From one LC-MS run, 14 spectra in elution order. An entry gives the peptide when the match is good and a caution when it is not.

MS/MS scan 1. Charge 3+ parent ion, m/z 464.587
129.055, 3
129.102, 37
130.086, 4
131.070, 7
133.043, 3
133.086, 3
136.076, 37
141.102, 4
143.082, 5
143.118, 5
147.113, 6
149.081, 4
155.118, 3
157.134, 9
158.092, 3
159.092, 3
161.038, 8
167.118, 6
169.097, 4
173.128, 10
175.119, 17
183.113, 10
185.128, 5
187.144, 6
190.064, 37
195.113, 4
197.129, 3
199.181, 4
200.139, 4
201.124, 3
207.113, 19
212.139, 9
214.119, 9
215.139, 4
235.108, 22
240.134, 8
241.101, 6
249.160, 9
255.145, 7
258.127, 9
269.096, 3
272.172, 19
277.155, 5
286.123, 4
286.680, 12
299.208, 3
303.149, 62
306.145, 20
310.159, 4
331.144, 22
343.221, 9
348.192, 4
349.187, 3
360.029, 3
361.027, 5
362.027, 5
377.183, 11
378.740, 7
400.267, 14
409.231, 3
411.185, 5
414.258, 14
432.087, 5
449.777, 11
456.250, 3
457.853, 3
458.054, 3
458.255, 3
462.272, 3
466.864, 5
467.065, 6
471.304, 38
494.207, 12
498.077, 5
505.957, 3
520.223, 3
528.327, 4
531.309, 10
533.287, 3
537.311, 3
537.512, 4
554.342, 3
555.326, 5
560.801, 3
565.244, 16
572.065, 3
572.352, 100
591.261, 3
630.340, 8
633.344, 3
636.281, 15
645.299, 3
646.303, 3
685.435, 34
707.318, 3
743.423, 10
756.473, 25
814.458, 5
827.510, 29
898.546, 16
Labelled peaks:
ion	m/z
immonium C(cam)	133.043
immonium Y	136.076
int AA	143.082
int AI-CO	157.134
y1-NH3	158.092
y1	175.119
int AI	185.128
int IT-CO	187.144
a1	190.064
int IT-H2O	197.129
int AK	200.139
int YA-CO	207.113
int AAA	214.119
int IT	215.139
int YA	235.108
int LY-CO	249.160
y2-NH3	255.145
y2	272.172
int LY	277.155
y5++	286.680
a2	303.149
int YAA	306.145
b2	331.144
y6++	343.221
int LYA	348.192
int YAAA	377.183
y7++	378.740
y3	400.267
y8++	414.258
y9++	449.777
y4	471.304
b3	494.207
y10++	531.309
y5-H2O	554.342
y5-NH3	555.326
b4	565.244
y5	572.352
b5	636.281
y6	685.435
b6	707.318
y7	756.473
y8	827.510
y9	898.546
Best candidate: [Carbamidomethyl]-C[Carbamidomethyl]LYAAAITAKPR
Est. probability: 70%

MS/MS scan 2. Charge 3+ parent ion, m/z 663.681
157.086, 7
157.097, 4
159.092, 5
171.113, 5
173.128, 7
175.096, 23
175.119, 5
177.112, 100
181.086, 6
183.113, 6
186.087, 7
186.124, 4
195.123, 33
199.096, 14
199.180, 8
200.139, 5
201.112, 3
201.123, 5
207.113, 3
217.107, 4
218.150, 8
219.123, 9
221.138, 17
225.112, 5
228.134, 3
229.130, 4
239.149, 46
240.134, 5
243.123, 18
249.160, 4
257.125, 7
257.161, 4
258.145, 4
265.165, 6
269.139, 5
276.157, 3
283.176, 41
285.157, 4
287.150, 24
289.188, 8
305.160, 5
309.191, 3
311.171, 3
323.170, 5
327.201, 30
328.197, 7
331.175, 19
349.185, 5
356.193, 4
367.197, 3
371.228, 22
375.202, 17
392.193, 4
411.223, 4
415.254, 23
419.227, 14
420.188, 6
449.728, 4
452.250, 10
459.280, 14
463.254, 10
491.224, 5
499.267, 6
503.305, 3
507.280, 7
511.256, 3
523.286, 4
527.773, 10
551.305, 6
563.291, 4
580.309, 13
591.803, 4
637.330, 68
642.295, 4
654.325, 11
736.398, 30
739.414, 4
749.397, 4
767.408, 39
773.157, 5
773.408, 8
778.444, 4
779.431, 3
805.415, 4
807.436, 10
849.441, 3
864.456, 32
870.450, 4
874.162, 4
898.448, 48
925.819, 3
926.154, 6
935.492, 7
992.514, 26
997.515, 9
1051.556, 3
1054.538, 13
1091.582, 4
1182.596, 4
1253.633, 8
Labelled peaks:
ion	m/z
int VG	157.097
int AV	171.113
int GAG	186.087
b1	186.124
y2-H2O	200.139
y2-NH3	201.123
y2	218.150
int VGA	228.134
b2-H2O	239.149
b2-NH3	240.134
int GAGA	257.125
b2	257.161
int VGAG	285.157
y3	289.188
b6-H2O++	375.202
b7++	449.728
y4	452.250
b8++	499.267
int FSYL	511.256
y5	523.286
b9++	527.773
b10++	563.291
y6	580.309
b11++	591.803
y7	637.330
b5	654.325
y8	736.398
a6	739.414
b6-H2O	749.397
b6	767.408
y9	807.436
y10	864.456
a7	870.450
b7	898.448
y11	935.492
y12	992.514
b8	997.515
b9	1054.538
y13	1091.582
b11	1182.596
b12	1253.633
Best candidate: [Carbamidomethyl]-KAFSYLMVGAGAVGGAYAAK
Est. probability: 55%
Runners-up: K[Carbamidomethyl]AFSYLMVGAGAVGGAYAAK (confidence 35%)

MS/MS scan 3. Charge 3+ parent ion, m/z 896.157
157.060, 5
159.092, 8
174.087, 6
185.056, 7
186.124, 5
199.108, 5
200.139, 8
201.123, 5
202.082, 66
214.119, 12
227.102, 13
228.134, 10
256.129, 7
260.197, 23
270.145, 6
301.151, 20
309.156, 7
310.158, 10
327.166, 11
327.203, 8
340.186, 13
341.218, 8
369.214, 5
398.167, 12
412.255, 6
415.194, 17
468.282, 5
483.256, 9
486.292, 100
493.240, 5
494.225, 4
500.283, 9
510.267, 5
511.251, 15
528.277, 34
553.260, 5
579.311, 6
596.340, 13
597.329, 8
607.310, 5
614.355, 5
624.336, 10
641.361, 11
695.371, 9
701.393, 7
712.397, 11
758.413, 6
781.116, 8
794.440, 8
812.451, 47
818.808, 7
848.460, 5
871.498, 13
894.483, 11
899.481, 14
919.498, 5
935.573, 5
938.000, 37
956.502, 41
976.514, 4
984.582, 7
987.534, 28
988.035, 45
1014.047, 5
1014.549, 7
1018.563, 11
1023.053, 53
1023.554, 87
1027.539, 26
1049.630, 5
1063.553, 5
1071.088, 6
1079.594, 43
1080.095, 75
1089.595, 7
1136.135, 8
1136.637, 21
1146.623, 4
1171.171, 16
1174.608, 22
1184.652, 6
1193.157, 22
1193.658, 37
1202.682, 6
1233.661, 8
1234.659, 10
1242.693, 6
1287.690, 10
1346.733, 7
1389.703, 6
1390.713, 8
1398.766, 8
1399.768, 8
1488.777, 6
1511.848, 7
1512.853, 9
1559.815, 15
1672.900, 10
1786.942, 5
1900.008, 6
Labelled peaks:
ion	m/z
a2	174.087
b2-NH3	185.056
int NV-CO	186.124
int PT	199.108
int NL-CO	200.139
b2	202.082
int NV	214.119
int PE	227.102
int NL	228.134
y2	260.197
b3	301.151
int PTQ-H2O	309.156
int PTQ	327.166
int VNL	327.203
int PEL	340.186
int NLL	341.218
b4-NH3	398.167
int NLLA	412.255
b4	415.194
y4-H2O	468.282
y4	486.292
a5	500.283
b5-H2O	510.267
b5-NH3	511.251
b5	528.277
int PTQPE	553.260
y5-H2O	596.340
y5-NH3	597.329
y5	614.355
b6-NH3	624.336
b6	641.361
b7-NH3	695.371
b7	712.397
b8-NH3	794.440
y7	812.451
y17++	894.483
y8	899.481
y18++	938.000
y9	956.502
y19++	987.534
y19++ 13C	988.035
y20-H2O++	1014.047
y20-NH3++	1014.549
y20++	1023.053
y20++ 13C	1023.554
y10	1027.539
y21-NH3++	1071.088
y21++	1079.594
y21++ 13C	1080.095
y22++	1136.135
y22++ 13C	1136.637
y11	1174.608
y23-NH3++	1184.652
y23++	1193.157
y23++ 13C	1193.658
y24++	1242.693
y12	1287.690
b14	1398.766
b14 13C	1399.768
b15	1511.848
b15 13C	1512.853
Best candidate: SNVNLLAVSSSRGLLFAGSPTQPELK picked at isotope +1
Est. probability: 99%
Mods: none
Molecular formula: C118H197N33O38
Calculated monoisotopic mass: 2684.4497 Da
Share of listed intensity explained: 81%
Bond coverage: 17 of 25
Species: Drosophila melanogaster

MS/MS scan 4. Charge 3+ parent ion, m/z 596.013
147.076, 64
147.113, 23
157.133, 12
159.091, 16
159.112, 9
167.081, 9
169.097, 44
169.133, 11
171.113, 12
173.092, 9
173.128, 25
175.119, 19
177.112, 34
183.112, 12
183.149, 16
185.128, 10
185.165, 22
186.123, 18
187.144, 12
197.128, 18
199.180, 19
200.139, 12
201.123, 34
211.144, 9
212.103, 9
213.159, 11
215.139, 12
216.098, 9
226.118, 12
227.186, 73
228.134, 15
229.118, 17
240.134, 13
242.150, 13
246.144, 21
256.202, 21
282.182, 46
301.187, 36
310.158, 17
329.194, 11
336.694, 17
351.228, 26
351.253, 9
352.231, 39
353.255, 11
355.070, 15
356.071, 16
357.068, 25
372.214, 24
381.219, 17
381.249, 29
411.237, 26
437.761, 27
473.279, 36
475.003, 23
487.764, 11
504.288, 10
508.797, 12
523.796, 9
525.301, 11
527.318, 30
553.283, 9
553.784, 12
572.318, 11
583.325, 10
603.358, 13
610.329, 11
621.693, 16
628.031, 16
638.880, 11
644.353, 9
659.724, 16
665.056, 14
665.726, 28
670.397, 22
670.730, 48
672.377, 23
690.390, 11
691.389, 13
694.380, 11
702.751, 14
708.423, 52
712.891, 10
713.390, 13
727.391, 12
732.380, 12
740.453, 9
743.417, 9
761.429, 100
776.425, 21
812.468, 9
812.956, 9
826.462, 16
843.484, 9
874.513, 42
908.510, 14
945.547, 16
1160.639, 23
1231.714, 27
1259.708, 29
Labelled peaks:
ion	m/z
y1	147.076
int ASG	216.098
y2-H2O	228.134
y2-NH3	229.118
y2	246.144
int PAL	282.182
b6-H2O++	336.694
b7-H2O++	372.214
b7++	381.219
int VPAL	381.249
b8++	437.761
b9++	473.279
b4	504.288
b10++	508.797
y5	527.318
b5	603.358
b6-H2O	672.377
b6	690.390
b7-H2O	743.417
b7	761.429
b8	874.513
b9	945.547
b12	1160.639
a13	1231.714
b13	1259.708
Best candidate: RYALVSAIAASGVPALVQ
Est. probability: 99%
Mods: none
Molecular formula: C81H136N22O23
Calculated monoisotopic mass: 1785.0149 Da
Share of listed intensity explained: 34%
Bond coverage: 11 of 17

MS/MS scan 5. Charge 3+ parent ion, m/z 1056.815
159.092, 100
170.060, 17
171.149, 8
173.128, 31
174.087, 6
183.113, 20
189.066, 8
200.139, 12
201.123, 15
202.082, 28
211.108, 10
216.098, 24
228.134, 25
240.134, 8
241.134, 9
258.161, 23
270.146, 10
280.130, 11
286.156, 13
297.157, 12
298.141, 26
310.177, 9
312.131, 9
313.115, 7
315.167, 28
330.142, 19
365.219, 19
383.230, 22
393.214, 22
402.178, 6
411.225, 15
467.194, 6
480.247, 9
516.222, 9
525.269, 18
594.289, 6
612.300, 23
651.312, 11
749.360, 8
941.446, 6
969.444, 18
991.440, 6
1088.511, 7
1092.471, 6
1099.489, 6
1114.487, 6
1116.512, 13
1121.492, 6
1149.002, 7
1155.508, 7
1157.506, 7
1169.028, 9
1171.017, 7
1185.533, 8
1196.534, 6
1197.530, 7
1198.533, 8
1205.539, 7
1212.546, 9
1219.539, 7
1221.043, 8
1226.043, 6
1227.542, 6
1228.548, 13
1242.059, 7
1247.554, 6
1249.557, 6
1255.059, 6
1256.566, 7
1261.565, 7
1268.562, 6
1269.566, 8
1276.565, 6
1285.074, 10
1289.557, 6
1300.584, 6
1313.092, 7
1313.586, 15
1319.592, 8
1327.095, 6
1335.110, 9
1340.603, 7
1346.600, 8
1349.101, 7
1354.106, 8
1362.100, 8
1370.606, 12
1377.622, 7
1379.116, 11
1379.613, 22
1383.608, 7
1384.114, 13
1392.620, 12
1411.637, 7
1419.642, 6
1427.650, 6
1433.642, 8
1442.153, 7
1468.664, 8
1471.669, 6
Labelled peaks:
ion	m/z
b3-NH3	280.130
y2-H2O	286.156
b3	297.157
y21++	1121.492
y22++	1185.533
y23-NH3++	1212.546
y23++	1221.043
y24-H2O++	1247.554
y24++	1256.566
y25-NH3++	1276.565
y25++	1285.074
y26-H2O++	1319.592
b27++	1346.600
y27-H2O++	1383.608
y27-NH3++	1384.114
y27++	1392.620
y28-NH3++	1427.650
Best candidate: AQPSQSGAAQALNGQHPELAFADADTDGDER picked at isotope +1
Est. probability: 70%

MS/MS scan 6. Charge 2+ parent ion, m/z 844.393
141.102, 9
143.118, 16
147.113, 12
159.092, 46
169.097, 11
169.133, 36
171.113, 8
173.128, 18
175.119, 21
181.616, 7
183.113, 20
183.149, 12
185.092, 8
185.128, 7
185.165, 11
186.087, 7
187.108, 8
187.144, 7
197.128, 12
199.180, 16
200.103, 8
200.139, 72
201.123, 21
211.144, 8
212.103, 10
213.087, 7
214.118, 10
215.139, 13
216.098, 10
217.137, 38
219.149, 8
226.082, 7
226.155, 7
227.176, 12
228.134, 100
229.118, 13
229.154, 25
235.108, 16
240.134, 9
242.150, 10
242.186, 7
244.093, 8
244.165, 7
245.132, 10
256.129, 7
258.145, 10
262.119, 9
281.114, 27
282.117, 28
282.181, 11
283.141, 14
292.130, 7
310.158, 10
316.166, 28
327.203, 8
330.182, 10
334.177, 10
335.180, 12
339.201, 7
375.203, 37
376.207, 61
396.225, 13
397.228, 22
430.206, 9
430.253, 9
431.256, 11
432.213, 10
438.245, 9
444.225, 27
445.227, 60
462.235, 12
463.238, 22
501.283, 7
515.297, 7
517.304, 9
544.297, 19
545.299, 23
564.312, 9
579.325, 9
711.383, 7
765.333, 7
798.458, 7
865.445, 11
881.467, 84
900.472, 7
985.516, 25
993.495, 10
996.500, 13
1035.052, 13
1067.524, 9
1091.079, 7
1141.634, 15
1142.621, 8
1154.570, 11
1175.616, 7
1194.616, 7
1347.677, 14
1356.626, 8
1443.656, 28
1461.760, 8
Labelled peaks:
ion	m/z
immonium W	159.092
y1	175.119
a2	217.137
b2	245.132
y6	881.467
y7	996.500
y8	1067.524
y9	1154.570
y11	1356.626
y12	1443.656
Best candidate: IMSSDSADPFYWIR
Est. probability: 90%
Mods: none
Molecular formula: C77H110N18O23S
Calculated monoisotopic mass: 1686.7712 Da
Share of listed intensity explained: 17%
Bond coverage: 7 of 13
Species: Drosophila melanogaster

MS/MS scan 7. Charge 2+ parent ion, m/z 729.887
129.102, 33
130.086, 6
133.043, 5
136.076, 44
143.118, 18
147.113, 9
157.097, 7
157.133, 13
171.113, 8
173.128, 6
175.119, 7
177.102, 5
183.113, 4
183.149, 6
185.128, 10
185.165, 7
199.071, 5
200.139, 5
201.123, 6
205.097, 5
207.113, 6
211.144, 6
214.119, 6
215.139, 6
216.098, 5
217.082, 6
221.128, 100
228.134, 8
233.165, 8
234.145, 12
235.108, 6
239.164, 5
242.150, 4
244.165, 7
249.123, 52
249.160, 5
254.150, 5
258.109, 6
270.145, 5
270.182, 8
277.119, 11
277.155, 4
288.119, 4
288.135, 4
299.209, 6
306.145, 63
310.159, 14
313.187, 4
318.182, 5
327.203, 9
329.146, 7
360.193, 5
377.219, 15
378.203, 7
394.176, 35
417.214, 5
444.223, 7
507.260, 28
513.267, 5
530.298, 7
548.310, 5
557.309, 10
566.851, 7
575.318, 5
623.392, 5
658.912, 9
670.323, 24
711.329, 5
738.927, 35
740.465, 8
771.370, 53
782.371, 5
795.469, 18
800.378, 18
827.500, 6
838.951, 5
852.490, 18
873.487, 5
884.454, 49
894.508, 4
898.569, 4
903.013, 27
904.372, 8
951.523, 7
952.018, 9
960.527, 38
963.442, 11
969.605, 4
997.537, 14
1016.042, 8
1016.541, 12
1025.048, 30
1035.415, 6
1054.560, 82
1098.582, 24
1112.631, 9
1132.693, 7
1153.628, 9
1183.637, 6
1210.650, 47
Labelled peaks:
ion	m/z
y1-H2O	129.102
y1-NH3	130.086
immonium C(cam)	133.043
immonium Y	136.076
int GL-CO	143.118
y1	147.113
int GV	157.097
int GL	171.113
int FG-CO	177.102
int FG	205.097
int GVG	214.119
int IT	215.139
a2	221.128
y2	234.145
b2	249.123
int YL-CO	249.160
int VGL	270.182
int YL	277.155
b3-H2O	288.135
b3	306.145
int GVGL	327.203
int ITY-H2O	360.193
int ITY	378.203
y3	394.176
b5-H2O	444.223
y4	507.260
b6-H2O	557.309
b6	575.318
y5	670.323
y6	771.370
y7	884.454
y8	997.537
y9	1054.560
y10	1153.628
y11	1210.650
Best candidate: TFGVGLITYLC[Carbamidomethyl]SK
Est. probability: 99%
Mods: carbamidomethylation on C11
Molecular formula: C67H107N15O19S
Calculated monoisotopic mass: 1457.7588 Da
Share of listed intensity explained: 57%
Bond coverage: 11 of 12
Species: Drosophila melanogaster

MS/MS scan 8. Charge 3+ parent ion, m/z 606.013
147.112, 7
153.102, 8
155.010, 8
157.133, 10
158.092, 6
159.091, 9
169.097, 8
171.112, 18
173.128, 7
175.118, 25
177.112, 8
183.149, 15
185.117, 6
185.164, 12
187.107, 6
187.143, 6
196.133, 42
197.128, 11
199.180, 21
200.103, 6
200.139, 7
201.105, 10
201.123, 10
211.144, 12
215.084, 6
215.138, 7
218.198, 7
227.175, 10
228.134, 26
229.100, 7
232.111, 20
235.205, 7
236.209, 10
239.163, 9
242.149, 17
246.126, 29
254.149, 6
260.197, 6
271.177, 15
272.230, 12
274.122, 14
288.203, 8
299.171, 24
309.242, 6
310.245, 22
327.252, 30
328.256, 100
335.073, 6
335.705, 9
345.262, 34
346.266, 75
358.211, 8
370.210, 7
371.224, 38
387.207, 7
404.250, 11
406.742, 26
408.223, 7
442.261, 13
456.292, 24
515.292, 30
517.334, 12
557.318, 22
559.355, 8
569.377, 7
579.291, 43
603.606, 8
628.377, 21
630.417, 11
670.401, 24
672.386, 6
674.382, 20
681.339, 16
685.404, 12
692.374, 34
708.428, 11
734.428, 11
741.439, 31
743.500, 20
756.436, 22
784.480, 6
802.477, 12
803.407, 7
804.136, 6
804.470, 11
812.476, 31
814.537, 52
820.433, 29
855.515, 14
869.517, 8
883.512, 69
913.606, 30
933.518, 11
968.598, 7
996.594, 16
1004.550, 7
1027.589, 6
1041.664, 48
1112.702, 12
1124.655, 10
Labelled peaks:
ion	m/z
y1-NH3	158.092
y1	175.118
y2-NH3	271.177
y2	288.203
int QLG	299.171
b5++	335.705
y3-NH3	358.211
b6++	371.224
b7++	406.742
b8++	442.261
y5-CH4SO	515.292
b4	557.318
y5	579.291
y6-CH4SO	628.377
b5	670.401
y6	692.374
b6	741.439
y7-CH4SO	756.436
a7	784.480
y7-NH3	803.407
b7	812.476
y7	820.433
a8	855.515
y8-CH4SO	869.517
b8	883.512
y8	933.518
a9	968.598
b9	996.594
y9	1004.550
b10	1124.655
Best candidate: [Carbamidomethyl]-RPFVIAAALQLGM[Oxidation]SLR
Est. probability: 50%

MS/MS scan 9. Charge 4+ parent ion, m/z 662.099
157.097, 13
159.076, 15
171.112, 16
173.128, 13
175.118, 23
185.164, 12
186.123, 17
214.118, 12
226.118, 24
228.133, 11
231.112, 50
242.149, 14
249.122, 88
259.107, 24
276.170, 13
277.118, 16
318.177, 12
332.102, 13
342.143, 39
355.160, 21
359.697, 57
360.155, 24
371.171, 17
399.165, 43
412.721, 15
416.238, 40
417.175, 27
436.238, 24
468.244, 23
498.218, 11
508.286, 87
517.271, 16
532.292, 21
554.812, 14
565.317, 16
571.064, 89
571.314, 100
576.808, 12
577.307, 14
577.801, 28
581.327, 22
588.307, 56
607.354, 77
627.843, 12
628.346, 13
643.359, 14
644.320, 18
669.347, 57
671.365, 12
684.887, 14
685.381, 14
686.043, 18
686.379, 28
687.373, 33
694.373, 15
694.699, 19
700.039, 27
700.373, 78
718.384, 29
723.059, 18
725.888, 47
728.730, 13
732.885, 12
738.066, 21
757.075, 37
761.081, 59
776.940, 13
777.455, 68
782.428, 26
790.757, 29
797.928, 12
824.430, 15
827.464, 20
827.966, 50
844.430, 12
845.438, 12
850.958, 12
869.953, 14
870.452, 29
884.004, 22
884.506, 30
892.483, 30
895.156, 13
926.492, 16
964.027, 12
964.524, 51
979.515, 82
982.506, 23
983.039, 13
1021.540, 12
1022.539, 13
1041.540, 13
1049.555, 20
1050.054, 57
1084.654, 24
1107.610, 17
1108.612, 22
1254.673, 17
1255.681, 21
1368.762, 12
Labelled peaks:
ion	m/z
y1	175.118
int GLG	228.133
a2	249.122
b2-H2O	259.107
b2	277.118
int GNC[Carbamidomethyl]	332.102
b3-H2O	360.155
b4-H2O	417.175
y4	508.286
y5	607.354
y11++	627.843
y11++ 13C	628.346
y18+++	700.039
y13++	776.940
y7	777.455
b22+++	824.430
y14++	827.464
y15++	884.004
y15++ 13C	884.506
y8	892.483
y16++	964.027
y9	979.515
y18++	1049.555
y10	1107.610
y10 13C	1108.612
y11	1254.673
y11 13C	1255.681
Best candidate: EFTGLGNC[Carbamidomethyl]LTK[Carbamidomethyl]IFKSDGIVGLYR
Est. probability: 70%

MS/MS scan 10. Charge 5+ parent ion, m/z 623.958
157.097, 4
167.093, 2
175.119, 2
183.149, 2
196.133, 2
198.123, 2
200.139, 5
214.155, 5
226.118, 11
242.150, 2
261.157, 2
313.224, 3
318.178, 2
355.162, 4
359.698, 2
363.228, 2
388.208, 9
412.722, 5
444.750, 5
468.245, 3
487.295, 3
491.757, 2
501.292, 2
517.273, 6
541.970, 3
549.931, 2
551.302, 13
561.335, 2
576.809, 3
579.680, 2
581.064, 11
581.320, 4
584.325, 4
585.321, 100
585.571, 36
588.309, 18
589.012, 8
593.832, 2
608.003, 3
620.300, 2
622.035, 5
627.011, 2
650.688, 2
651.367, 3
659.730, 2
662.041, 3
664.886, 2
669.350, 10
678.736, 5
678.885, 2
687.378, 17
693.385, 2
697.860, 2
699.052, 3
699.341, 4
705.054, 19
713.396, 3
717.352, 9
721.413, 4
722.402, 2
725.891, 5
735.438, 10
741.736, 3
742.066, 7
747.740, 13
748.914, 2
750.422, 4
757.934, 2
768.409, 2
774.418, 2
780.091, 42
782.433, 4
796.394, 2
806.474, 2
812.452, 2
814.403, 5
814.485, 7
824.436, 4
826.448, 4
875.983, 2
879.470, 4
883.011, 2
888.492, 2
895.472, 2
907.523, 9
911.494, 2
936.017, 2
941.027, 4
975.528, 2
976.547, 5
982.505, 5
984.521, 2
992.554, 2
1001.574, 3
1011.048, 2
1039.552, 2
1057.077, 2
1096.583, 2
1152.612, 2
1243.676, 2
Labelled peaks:
ion	m/z
y1	175.119
b15+++	589.012
y5	620.300
b16+++	622.035
b17+++	659.730
b18+++	678.736
y6-H2O	699.341
y6	717.352
b20+++	735.438
y21+++	782.433
y7-H2O	796.394
y7	814.403
b14++	814.485
b15++	883.011
Best candidate: RITTQAVQIRSLFLHVIGLGPPPTDTQR picked at isotope +1
Est. probability: 65%

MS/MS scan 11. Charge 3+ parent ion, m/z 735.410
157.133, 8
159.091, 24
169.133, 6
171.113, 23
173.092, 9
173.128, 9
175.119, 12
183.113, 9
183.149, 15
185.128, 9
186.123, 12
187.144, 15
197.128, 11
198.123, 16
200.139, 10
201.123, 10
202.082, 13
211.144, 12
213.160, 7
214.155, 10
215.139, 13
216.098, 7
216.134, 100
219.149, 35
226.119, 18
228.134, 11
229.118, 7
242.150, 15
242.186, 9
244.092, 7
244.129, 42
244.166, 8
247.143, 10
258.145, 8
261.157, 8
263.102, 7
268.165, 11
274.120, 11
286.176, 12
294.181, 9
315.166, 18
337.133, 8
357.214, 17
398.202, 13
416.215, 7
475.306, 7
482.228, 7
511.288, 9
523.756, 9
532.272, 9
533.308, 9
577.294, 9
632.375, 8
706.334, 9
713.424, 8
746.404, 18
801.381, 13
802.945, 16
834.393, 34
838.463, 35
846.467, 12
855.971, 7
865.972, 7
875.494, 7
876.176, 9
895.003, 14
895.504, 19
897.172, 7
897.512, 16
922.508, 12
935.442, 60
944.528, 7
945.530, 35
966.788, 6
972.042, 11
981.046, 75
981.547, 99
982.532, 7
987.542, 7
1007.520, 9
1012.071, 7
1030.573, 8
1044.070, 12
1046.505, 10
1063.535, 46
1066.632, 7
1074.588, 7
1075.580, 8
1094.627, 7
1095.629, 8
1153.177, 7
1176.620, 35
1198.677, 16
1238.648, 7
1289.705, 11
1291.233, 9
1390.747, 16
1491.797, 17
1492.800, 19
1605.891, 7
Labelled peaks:
ion	m/z
int LA-CO	157.133
int VA	171.113
int AT	173.092
y1	175.119
int LA	185.128
int TL-CO	187.144
int TL-H2O	197.128
int VE-CO	201.123
int TL	215.139
a2	216.134
b2-H2O	226.119
int VE	229.118
int LK	242.186
b2	244.129
int ATL-H2O	268.165
int ATL	286.176
b3	315.166
int ATLA	357.214
b4-H2O	398.202
b4	416.215
b5-H2O	511.288
y10-NH3++	523.756
y10++	532.272
y5	577.294
y6	706.334
b7	713.424
y14++	746.404
y15++	802.945
y8	834.393
y16++	838.463
y17++	895.003
y17++ 13C	895.504
y9	935.442
y18++	945.530
y19-H2O++	972.042
y19++	981.046
y19++ 13C	981.547
y20++	1030.573
y10-NH3	1046.505
y10	1063.535
y11	1176.620
y12	1289.705
y13	1390.747
y14	1491.797
y14 13C	1492.800
Best candidate: [Carbamidomethyl]-SVATLAITTLLKTGAESSVER
Est. probability: 65%

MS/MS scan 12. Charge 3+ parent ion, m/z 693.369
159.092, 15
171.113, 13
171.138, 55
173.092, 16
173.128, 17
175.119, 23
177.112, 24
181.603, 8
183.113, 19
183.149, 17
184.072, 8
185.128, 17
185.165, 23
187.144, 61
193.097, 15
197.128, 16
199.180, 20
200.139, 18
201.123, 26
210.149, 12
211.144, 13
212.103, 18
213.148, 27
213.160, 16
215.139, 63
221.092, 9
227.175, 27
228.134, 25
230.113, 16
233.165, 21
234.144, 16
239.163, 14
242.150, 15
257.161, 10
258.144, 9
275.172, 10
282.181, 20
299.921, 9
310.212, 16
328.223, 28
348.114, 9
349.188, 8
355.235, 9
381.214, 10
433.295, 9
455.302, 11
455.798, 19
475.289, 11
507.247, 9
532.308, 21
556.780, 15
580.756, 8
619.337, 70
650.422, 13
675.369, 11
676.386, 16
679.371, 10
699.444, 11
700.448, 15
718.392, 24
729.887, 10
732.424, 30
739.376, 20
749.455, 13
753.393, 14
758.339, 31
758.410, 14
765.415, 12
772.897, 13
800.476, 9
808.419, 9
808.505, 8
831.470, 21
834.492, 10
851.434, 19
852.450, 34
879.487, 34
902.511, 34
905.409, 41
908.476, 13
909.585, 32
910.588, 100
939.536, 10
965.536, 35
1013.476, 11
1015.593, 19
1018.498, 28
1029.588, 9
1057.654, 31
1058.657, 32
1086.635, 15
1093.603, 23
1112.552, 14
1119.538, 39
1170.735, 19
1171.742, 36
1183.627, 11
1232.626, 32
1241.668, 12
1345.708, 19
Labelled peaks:
ion	m/z
b2	173.092
b3-H2O	212.103
b3	230.113
y2	234.144
y7	758.339
y14++	765.415
y8	905.409
y9	1018.498
y10	1119.538
y11	1232.626
y12	1345.708
Best candidate: ATGYGVALLLTLFGGH[Carbamidomethyl]TDSK
Est. probability: 20%
Runners-up: ATGYGVALLLTLFGGHTD[Carbamidomethyl]SK (confidence 15%)

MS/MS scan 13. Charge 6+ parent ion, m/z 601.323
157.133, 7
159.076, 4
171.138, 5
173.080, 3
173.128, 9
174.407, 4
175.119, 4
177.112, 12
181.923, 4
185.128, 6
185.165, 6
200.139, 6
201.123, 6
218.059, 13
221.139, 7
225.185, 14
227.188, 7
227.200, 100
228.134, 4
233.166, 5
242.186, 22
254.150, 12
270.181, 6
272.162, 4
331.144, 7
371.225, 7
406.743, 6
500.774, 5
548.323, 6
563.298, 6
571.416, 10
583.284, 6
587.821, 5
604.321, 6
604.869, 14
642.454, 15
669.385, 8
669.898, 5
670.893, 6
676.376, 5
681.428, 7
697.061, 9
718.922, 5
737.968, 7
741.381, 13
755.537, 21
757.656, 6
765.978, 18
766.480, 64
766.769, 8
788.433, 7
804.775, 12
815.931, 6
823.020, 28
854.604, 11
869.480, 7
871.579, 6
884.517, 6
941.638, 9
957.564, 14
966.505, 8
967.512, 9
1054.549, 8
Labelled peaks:
ion	m/z
b2	159.076
y1	175.119
b3-H2O	254.150
b3	272.162
y9++	548.323
y5	604.321
y10++	604.869
y11++	669.385
y12++	718.922
y6	741.381
y21+++	804.775
y7	869.480
y25+++	966.505
Best candidate: ASLAAYKPEC[Carbamidomethyl]VDAVTRSFAQVEILLKHMIGQR picked at isotope +1
Est. probability: 90%
Mods: carbamidomethylation on C10
Molecular formula: C159H261N45O46S2
Calculated monoisotopic mass: 3600.8909 Da
Share of listed intensity explained: 15%
Bond coverage: 12 of 31

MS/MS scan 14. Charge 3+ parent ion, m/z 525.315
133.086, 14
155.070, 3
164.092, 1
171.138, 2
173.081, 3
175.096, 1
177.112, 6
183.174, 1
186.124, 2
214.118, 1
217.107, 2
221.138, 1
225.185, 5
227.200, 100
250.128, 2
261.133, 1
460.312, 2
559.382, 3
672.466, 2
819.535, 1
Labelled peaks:
ion	m/z
a2	186.124
b2	214.118
y4	460.312
y5	559.382
y6	672.466
y7	819.535
Best candidate: NVNLSINFLVSLLK
Est. probability: 90%
Mods: none
Molecular formula: C73H124N18O20
Calculated monoisotopic mass: 1572.9239 Da
Share of listed intensity explained: 7%
Bond coverage: 5 of 13
Species: Drosophila melanogaster

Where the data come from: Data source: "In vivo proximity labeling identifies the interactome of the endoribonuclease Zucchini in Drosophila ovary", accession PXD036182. Sample source (organism): Drosophila melanogaster. Experimental condition: material: ovary; genotype: transgenic Zucchini-TurboID; treatment: bait: Zucchini-TurboID; extract: streptavidin-enriched biotinylated peptides. Proteolysis was carried out with trypsin. Tandem mass spectra were obtained on Orbitrap Eclipse by means of HCD fragmentation.